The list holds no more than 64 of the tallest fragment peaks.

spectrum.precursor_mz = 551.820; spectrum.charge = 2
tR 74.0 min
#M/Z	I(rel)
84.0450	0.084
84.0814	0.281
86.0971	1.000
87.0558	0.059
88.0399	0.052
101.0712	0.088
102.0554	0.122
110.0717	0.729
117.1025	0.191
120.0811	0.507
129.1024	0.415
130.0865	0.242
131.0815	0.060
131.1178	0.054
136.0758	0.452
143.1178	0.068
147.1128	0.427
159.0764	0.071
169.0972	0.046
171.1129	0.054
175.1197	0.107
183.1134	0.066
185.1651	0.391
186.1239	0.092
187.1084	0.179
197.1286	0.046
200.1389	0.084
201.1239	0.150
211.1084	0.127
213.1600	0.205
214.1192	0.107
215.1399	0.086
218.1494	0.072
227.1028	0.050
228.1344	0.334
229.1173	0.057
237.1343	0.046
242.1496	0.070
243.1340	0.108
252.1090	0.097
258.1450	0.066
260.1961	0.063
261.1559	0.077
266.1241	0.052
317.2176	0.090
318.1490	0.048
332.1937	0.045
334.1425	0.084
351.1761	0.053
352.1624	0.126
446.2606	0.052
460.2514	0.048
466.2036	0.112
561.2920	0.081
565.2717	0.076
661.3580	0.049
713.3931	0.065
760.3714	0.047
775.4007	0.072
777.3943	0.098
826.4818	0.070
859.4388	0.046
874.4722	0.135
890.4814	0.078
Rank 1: VLLGM[+15.9949]IQANK
Assignment confidence: 0.99
Modifications: oxidation on M5
Formula: C48H87N13O14S
Monoisotopic mass: 1101.6216 Da
Explained intensity: 41%
Protein match: Probable glutathione S-transferase gst-36 (gst-36, Q09607)
Peak annotations:
84.0450 → immonium Q-NH3
84.0814 → immonium K-NH3
86.0971 → immonium L/I
87.0558 → immonium N
101.0712 → immonium Q
129.1024 → y1-H2O
130.0865 → y1-NH3
147.1128 → y1
185.1651 → a2
213.1600 → b2
261.1559 → y2
318.1490 → internal-LGM[+15.9949]
332.1937 → y3
460.2514 → y4
713.3931 → y7-CH4SO
760.3714 → y7-NH3
777.3943 → y7
826.4818 → y8-CH4SO
890.4814 → y8

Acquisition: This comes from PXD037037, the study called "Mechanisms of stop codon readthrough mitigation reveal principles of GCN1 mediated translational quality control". Species in the dataset: Caenorhabditis elegans and Homo sapiens. Digestion of the proteins employed trypsin. Run on Q Exactive HF, fragmented with HCD.